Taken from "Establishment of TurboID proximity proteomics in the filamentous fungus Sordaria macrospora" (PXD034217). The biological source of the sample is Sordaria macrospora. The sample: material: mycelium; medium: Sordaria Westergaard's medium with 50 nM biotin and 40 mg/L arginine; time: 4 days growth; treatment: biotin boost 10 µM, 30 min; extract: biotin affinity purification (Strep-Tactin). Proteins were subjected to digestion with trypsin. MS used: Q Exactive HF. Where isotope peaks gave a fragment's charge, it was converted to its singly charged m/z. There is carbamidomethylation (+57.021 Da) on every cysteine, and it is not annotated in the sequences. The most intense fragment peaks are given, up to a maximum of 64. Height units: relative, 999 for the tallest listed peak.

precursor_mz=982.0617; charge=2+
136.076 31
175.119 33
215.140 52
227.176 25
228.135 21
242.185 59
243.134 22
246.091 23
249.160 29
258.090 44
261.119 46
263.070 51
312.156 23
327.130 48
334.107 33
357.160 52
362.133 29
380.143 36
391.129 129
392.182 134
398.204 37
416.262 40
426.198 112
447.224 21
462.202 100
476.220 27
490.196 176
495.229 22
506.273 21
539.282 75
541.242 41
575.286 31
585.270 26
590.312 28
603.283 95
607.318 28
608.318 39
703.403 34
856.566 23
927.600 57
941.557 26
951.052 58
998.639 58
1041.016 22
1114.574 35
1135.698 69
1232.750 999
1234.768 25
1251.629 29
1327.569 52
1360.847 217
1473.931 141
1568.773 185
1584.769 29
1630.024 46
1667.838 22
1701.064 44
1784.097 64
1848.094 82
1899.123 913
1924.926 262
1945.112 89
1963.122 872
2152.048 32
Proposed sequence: DM(+15.99)AGVLKPHAATLLIGAIR
Estimated confidence: near certain
Modified residues: oxidation on M2; Elemental formula: C87H151N25O24S; Theoretical neutral mass: 1962.1085 Da; Share of listed intensity explained: 58%; Backbone bonds with an ion: 13 of 18; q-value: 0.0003; From protein: Pyruvate carboxylase (SMACR_05967, A0A8S8ZUM7); Location: 714-732; Taxon: Sordaria macrospora; Observed mass: 1962.109 Da
Annotated peaks: 175.119 y1; 228.135 int AGV; 263.070 b2; 327.130 b4-64; 334.107 b3; 391.129 b4; 416.262 y4; 426.198 b5-64; 462.202 a5; 490.196 b5; 539.282 b6-64; 575.286 a6; 585.270 b6-18; 603.283 b6; 856.566 y8; 927.600 y9; 998.639 y10; 1135.698 y11; 1232.750 y12; 1360.847 y13; 1473.931 y14; 1630.024 y16; 1701.064 y17; 1784.097 y18-64; 1848.094 y18; 1963.122 parent